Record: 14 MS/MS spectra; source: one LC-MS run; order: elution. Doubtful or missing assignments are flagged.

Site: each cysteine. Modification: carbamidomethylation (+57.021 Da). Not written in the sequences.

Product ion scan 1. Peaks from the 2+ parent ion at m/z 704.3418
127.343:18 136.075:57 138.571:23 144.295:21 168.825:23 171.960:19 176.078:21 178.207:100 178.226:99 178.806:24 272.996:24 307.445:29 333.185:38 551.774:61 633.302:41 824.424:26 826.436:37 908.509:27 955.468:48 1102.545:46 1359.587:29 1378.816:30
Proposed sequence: AAYFEK[GG]NHGTR
P(correct): 99%
Chemical formula: C61H90N20O19 | Monoisotopic mass: 1406.6691 Da
Annotated peaks: 333.185 (y3) | 826.436 (y6) | 955.468 (y7) | 1102.545 (y8) | 551.774 (y8^2) | 633.302 (y9^2) | 136.075 (immonium Y)

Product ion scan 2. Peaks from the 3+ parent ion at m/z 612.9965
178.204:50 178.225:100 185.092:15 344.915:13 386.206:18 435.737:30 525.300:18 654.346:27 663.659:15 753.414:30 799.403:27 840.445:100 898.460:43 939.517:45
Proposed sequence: SPGTK[GG]DVVVSVEYSKK
P(correct): 90%
Chemical formula: C80H133N21O28 | Monoisotopic mass: 1835.9629 Da
Annotated peaks: 525.300 (y4) | 654.346 (y5) | 753.414 (y6) | 840.445 (y7) | 939.517 (y8) | 185.092 (b2) | 799.403 (b7) | 898.460 (b8)

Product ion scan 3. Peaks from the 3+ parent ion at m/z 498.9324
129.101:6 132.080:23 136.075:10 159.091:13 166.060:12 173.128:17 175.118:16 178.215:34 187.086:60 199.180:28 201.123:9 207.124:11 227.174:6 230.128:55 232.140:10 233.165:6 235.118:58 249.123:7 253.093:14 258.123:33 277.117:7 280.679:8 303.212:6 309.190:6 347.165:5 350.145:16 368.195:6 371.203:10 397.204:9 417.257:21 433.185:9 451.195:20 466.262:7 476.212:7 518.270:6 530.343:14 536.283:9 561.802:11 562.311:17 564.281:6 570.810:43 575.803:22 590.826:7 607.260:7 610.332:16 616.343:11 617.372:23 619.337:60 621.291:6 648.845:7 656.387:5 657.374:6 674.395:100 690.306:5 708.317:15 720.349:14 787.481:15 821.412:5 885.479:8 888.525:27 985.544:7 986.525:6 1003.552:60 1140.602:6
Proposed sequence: AWPHDTIGSLK[GG]R
P(correct): 99%
Chemical formula: C66H103N21O19 | Monoisotopic mass: 1493.7739 Da
Annotated peaks: 175.118 (y1) | 417.257 (y2) | 530.343 (y3) | 617.372 (y4) | 309.190 (y4^2) | 674.395 (y5) | 787.481 (y6) | 888.525 (y7) | 1003.552 (y8) | 1140.602 (y9) | 570.810 (y9^2) | 619.337 (y10^2) | 258.123 (b2) | 607.260 (b5) | 708.317 (b6) | 656.387 (y5-H2O) | 657.374 (y5-NH3) | 985.544 (y8-H2O) | 986.525 (y8-NH3) | 561.802 (y9-H2O^2) | 610.332 (y10-H2O^2) | 690.306 (b6-H2O) | 230.128 (a2) | 173.128 (internal-SL-CO) | 201.123 (internal-SL) | 207.124 (internal-PH-CO) | 235.118 (internal-PH) | 253.093 (internal-HD) | 350.145 (internal-PHD) | 451.195 (internal-PHDT) | 564.281 (internal-PHDTI) | 159.091 (immonium W)

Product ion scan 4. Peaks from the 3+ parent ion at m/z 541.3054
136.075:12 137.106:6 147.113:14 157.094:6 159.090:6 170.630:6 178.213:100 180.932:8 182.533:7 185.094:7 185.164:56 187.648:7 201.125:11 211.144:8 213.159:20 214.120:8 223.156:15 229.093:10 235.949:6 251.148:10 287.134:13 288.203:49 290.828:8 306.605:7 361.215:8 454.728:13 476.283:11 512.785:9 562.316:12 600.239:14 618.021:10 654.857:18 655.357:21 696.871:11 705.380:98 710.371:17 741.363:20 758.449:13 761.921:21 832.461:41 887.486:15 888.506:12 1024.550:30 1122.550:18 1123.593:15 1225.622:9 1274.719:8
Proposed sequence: VLTGQVHELK[GG]DLR
P(correct): 99%
Chemical formula: C70H120N22O22 | Monoisotopic mass: 1620.8948 Da
Annotated peaks: 288.203 (y2) | 758.449 (y5) | 887.486 (y6) | 1024.550 (y7) | 512.785 (y7^2) | 562.316 (y8^2) | 654.857 (y10^2) | 705.380 (y11^2) | 761.921 (y12^2) | 213.159 (b2) | 696.871 (y11-NH3^2) | 185.164 (a2) | 287.134 (internal-TGQ) | 655.357 (y10^2 13C)

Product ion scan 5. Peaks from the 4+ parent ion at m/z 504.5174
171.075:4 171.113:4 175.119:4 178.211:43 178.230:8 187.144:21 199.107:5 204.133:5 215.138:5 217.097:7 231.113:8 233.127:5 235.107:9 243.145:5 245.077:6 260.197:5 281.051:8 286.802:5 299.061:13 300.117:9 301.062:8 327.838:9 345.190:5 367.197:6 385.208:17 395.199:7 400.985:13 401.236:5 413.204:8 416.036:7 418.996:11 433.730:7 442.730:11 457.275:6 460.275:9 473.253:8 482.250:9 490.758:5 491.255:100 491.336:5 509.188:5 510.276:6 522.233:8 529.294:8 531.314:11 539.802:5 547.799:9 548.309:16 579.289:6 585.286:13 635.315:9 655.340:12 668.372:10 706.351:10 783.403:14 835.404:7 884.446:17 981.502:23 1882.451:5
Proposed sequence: ESTIK[GG]FTLPTDHALAEK
P(correct): 90%
Chemical formula: C89H143N23O30 | Monoisotopic mass: 2014.0371 Da
Annotated peaks: 460.275 (y4) | 531.314 (y5) | 668.372 (y6) | 783.403 (y7) | 884.446 (y8) | 442.730 (y8^2) | 981.502 (y9) | 491.255 (y9^2) | 327.838 (y9^3) | 547.799 (y10^2) | 482.250 (y9-H2O^2) | 300.117 (b3-H2O) | 413.204 (b4-H2O) | 655.340 (b5-H2O) | 171.113 (internal-PT-CO) | 187.144 (internal-TI-CO) | 199.107 (internal-PT) | 215.138 (internal-TI) | 385.208 (internal-ALAE) | 457.275 (internal-TIK[GG]) | 522.233 (internal-PTDHA) | 635.315 (internal-PTDHAL)

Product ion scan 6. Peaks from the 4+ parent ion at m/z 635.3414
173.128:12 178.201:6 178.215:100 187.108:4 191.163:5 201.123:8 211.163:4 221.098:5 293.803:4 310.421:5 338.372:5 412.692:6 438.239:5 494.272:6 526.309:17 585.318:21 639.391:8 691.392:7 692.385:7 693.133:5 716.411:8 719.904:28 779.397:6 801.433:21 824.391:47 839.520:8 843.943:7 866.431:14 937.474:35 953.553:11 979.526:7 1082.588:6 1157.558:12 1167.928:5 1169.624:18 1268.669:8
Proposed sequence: VGSHITGGDIYGIVSENSLIK[GG]HK
P(correct): 98%
Chemical formula: C111H180N32O36 | Monoisotopic mass: 2537.3238 Da
Annotated peaks: 526.309 (y3) | 639.391 (y4) | 953.553 (y7) | 1082.588 (y8) | 1169.624 (y9) | 585.318 (y9^2) | 691.392 (y11^2) | 719.904 (y12^2) | 801.433 (y13^2) | 494.272 (b5) | 824.391 (b9) | 412.692 (b9^2) | 937.474 (b10) | 1157.558 (b12) | 173.128 (internal-SL-CO) | 187.108 (internal-VS) | 201.123 (internal-SL)

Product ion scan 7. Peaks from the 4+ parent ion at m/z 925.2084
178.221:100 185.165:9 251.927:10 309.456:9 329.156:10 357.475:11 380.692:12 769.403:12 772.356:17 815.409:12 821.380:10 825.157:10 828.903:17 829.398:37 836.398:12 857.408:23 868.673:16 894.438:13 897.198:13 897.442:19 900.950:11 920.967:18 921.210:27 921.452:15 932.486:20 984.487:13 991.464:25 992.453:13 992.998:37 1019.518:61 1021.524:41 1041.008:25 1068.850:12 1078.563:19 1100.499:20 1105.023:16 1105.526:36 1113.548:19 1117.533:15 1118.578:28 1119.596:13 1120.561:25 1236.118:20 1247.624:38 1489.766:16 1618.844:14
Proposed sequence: VLQHYQESDKGEELGPGNVQK[GG]EVSSSFDHVIK
P(correct): 90%
Chemical formula: C160H249N45O56 | Monoisotopic mass: 3696.8020 Da
Annotated peaks: 932.486 (y8) | 1019.518 (y9) | 1118.578 (y10) | 1247.624 (y11) | 1489.766 (y12) | 992.998 (y17^2) | 1021.524 (y18^2) | 769.403 (b6) | 1100.499 (b9) | 772.356 (b13^2) | 828.903 (b14^2) | 857.408 (b15^2) | 991.464 (b18^2) | 1041.008 (b19^2) | 1105.023 (b20^2) | 984.487 (y17-NH3^2) | 185.165 (a2) | 920.967 (precursor-NH3^4) | 921.210 (precursor-NH3^4 13C) | 1105.526 (b20^2 13C)

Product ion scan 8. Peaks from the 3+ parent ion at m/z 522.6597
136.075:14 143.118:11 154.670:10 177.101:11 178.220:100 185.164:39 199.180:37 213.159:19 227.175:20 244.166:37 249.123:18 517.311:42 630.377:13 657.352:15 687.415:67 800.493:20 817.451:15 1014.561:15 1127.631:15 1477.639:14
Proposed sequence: LVLILNK[GG]SDLVPK
P(correct): 90%
Chemical formula: C72H128N18O20 | Monoisotopic mass: 1564.9552 Da
Annotated peaks: 244.166 (y2) | 1014.561 (y8) | 1127.631 (y9) | 213.159 (b2) | 185.164 (a2)

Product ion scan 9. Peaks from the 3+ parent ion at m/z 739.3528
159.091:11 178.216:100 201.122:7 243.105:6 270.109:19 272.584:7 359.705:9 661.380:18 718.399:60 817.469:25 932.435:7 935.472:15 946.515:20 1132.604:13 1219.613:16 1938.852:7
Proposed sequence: GTEFGIDYNSWEVGPK[GG]FR
P(correct): 90%
Chemical formula: C101H142N26O31 | Monoisotopic mass: 2215.0334 Da
Annotated peaks: 661.380 (y4) | 718.399 (y5) | 359.705 (y5^2) | 817.469 (y6) | 946.515 (y7) | 1132.604 (y8) | 1219.613 (y9) | 270.109 (b3-H2O) | 159.091 (immonium W)

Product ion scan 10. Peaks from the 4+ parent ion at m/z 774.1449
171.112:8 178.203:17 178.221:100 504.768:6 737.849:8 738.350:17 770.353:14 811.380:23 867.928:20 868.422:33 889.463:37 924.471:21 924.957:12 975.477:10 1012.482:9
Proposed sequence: GILTTEK[GG]QNFLLFDMTTHPVTNTTEK
P(correct): 60%
Annotated peaks: 889.463 (y8) | 737.849 (y13^2) | 811.380 (y14^2) | 867.928 (y15^2) | 924.471 (y16^2) | 171.112 (b2) | 504.768 (y9-H2O^2) | 924.957 (b15-NH3^2) | 975.477 (b16-NH3^2) | 868.422 (y15^2 13C)

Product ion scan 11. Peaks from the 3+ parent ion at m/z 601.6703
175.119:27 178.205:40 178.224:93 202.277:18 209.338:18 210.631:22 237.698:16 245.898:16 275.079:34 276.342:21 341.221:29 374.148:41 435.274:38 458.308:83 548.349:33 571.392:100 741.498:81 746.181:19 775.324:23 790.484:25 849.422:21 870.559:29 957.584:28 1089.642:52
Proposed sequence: NCVVAAVGK[GG]ELIIFR
P(correct): 99%
Chemical formula: C80H135N23O22S | Monoisotopic mass: 1801.9873 Da
Annotated peaks: 175.119 (y1) | 435.274 (y3) | 548.349 (y4) | 790.484 (y6) | 1089.642 (y8) | 275.079 (b2) | 374.148 (b3) | 341.221 (internal-VVAA)

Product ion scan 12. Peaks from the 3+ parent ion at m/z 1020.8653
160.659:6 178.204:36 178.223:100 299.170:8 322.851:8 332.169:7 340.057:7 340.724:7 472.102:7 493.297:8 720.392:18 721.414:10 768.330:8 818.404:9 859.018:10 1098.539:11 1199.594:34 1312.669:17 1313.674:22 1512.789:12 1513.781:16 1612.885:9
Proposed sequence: SATLETKPESK[GG]YVSLITSYQPFSLEK
P(correct): 40%
Also possible: SATLETK[GG]PESKYVSLITSYQPFSLEK 20%
Annotated peaks, assuming the first: 720.392 (y6) | 1098.539 (y9) | 1199.594 (y10) | 1312.669 (y11) | 1512.789 (y13) | 818.404 (b14^2) | 1313.674 (y11 13C) | 1513.781 (y13 13C)

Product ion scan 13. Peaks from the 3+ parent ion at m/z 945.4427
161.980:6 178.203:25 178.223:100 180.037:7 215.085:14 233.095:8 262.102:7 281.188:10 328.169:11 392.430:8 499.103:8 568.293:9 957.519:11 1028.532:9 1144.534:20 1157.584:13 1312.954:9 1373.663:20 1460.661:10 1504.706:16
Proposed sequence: MTLSNPSELDELMSEEAYEK[GG]YIK
P(correct): 90%
Chemical formula: C122H192N28O45S2 | Monoisotopic mass: 2833.3038 Da
Annotated peaks: 957.519 (y6) | 1028.532 (y7) | 1157.584 (y8) | 1373.663 (y10) | 1504.706 (y11) | 1144.534 (y18^2) | 233.095 (b2) | 215.085 (b2-H2O) | 328.169 (b3-H2O)

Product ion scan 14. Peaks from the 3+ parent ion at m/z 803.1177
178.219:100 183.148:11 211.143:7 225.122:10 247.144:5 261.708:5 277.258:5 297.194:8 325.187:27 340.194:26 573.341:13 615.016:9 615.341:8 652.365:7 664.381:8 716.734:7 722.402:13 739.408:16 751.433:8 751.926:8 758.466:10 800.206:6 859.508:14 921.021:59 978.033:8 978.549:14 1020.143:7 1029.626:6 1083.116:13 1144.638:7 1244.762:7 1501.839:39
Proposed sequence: M[Oxidation]LLPLPPQSSKPVPKKSQSSK[GG]
P(correct): 40%
Also possible: M[Oxidation]LLPLPPQSSKPVPKK[GG]SQSSK 10%; M[Oxidation]LLPLPPQSSKPVPK[GG]KSQSSK 5%
Annotated peaks, assuming the first: 664.381 (y11^2) | 1501.839 (b14) | 751.433 (b14^2) | 978.549 (b18-NH3^2)

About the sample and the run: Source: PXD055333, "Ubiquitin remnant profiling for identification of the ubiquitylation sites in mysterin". The sample material stems from Homo sapiens. Sample conditions: strain: HEK293T; material: cells; genotype: mysterin ATPase mutant (K2426A/K2775A) overexpression; extract: K-ε-GG ubiquitin remnant peptide enrichment. Enzymatic digestion was performed using trypsin. Run on Orbitrap Fusion Lumos, fragmented with HCD.